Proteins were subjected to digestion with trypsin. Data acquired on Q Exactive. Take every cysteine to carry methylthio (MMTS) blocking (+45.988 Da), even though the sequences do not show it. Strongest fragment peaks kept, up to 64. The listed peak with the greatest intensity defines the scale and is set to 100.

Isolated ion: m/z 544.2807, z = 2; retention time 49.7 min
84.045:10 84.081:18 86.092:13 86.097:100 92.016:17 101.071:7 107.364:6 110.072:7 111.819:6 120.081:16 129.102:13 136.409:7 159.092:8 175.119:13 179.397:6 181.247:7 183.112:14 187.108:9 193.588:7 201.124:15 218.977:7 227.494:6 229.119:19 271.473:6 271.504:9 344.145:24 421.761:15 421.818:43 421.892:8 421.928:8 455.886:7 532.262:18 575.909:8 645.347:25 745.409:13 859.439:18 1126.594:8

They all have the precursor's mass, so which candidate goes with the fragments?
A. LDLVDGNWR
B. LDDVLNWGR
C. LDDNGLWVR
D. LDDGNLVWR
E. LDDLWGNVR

Select B (LDDVLNWGR).

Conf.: very strong
Annotated peaks:
86.097,immonium L/I
159.092,immonium W
175.119,y1
201.124,a2
229.119,b2
344.145,b3
532.262,y4
645.347,y5
859.439,y7